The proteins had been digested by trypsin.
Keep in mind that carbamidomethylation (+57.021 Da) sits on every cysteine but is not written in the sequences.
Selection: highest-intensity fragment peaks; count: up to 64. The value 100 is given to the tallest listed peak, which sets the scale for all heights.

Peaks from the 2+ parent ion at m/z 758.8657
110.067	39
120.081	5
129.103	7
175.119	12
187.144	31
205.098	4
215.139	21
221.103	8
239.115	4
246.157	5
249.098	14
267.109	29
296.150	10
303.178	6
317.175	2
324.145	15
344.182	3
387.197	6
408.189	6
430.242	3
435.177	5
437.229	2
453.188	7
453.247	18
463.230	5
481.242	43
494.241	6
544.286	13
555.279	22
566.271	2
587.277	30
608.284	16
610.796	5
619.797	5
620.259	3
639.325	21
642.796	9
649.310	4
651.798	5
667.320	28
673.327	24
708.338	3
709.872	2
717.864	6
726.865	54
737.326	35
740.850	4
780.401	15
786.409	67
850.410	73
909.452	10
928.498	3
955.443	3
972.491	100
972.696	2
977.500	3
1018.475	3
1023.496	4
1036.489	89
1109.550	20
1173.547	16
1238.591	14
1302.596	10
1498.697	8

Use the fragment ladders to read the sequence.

The neutral mass of the precursor (m/z 758.8657, 2+) is 1515.717 Da.

y fragments, read from the C-terminus, starting with one water and one proton (19.018):
y1 175.119: +156.101 = R
y2 246.157: +71.038 = A
y4 494.241: +248.084 = a gap that fits M(+15.99) + T (order open)
y5 608.284: +114.043 = N
y6 737.326: +129.042 = E
y7 850.410: +113.084 = L/I
y8 1036.489: +186.079 = W
y9 1173.547: +137.058 = H
y10 1302.596: +129.049 = E
Difference between MH+ and the last y ion: 214.13 = a gap that fits L/I + T (order open)

Starting from a proton (1.007), the b series reads from the N-terminus:
b2 215.139: +214.132 = a gap that fits L/I + T (order open)
b3 344.182: +129.043 = E
b4 481.242: +137.060 = H
b5 667.320: +186.078 = W
b6 780.401: +113.081 = L/I
b7 909.452: +129.051 = E
b8 1023.496: +114.044 = N

Combined: <214.132>EHWLEN<248.084>AR. These steps give only the mass of each gap. Mass does not tell L from I, so L stands for either.

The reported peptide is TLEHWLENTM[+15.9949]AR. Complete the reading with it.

The gap of 214.132 is TL, calculated 214.132.
The gap of 248.084 is TM[+15.9949], calculated 248.083.
Total: 1515.714 Da calculated, 1515.717 Da from the precursor.

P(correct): 0.99
Fragment ions: [(175.119, "y1"), (187.144, "a2"), (215.139, "b2"), (239.115, "internal EH-CO"), (246.157, "y2"), (249.098, "internal EH-H2O"), (267.109, "internal EH"), (296.150, "internal HW-CO"), (324.145, "internal HW"), (344.182, "b3"), (430.242, "y4-CH4SO"), (435.177, "internal EHW-H2O"), (437.229, "internal HWL"), (453.188, "internal EHW"), (453.247, "a4"), (463.230, "b4-H2O"), (481.242, "b4"), (494.241, "y4"), (544.286, "y5-CH4SO"), (555.279, "y9-CH4SO++"), (566.271, "internal LEHW"), (587.277, "y9++"), (608.284, "y5"), (619.797, "y10-CH4SO++"), (639.325, "a5"), (642.796, "y10-H2O++"), (649.310, "b5-H2O"), (651.798, "y10++"), (667.320, "b5"), (673.327, "y6-CH4SO"), (708.338, "y11++"), (726.865, "prec-CH4SO++"), (737.326, "y6"), (780.401, "b6"), (786.409, "y7-CH4SO"), (850.410, "y7"), (909.452, "b7"), (972.491, "y8-CH4SO"), (1018.475, "y8-H2O"), (1023.496, "b8"), (1036.489, "y8"), (1109.550, "y9-CH4SO"), (1173.547, "y9"), (1238.591, "y10-CH4SO"), (1302.596, "y10")]